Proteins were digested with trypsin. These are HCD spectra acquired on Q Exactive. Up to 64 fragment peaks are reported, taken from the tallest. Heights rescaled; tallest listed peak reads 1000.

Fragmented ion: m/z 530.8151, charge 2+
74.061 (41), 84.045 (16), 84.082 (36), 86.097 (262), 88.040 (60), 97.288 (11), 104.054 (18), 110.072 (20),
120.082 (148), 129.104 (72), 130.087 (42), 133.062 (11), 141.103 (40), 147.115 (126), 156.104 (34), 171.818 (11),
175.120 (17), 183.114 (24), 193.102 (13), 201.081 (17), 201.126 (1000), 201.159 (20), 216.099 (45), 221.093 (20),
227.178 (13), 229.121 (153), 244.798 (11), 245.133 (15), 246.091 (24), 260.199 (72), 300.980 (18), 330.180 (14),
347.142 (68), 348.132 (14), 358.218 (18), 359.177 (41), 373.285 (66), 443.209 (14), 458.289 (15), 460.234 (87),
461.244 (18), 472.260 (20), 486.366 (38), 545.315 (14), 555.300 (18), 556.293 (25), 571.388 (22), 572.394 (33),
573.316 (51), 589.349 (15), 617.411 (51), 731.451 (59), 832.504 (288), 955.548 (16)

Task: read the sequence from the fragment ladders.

A precursor at m/z 530.8151 with charge 2+ means a neutral mass of 1059.616 Da.

y ions in order from the C-terminus, measured from water plus a proton (19.018):
y1 147.115: +128.097 = K
y2 260.199: +113.084 = L/I
y3 373.285: +113.086 = L/I
y4 486.366: +113.081 = L/I
y5 617.411: +131.045 = M
y6 731.451: +114.040 = N
y7 832.504: +101.053 = T
Interval from the last y ion to the full peptide (MH+): 228.12 = a gap that may be D + L/I, or E + V (this step gives no order)

Combined: <228.12>TNMLLLK. These steps give only the mass of each gap. Any L could be I.

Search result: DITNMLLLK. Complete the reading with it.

DI weighs 228.111, for the gap of 228.12.
The peptide's calculated mass is 1059.600 Da.

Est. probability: 99%
Matched peaks: 201.126 [a2]; 832.504 [y7]; 86.097 [immonium L/I]; 229.121 [b2]; 147.115 [y1]; 129.104 [y1-H2O]; 260.199 [y2]; 347.142 [TNM internal]; 373.285 [y3]; 88.040 [a1]; 731.451 [y6]; 617.411 [y5]; 216.099 [TN internal]; 130.087 [y1-NH3]; 74.061 [immonium T]; 359.177 [NML internal]; 486.366 [y4]; 84.082 [immonium K-NH3]; 246.091 [NM internal]; 472.260 [NMLL internal]; 104.054 [immonium M]; 358.218 [MLL internal]; 245.133 [ML internal]; 227.178 [LL internal]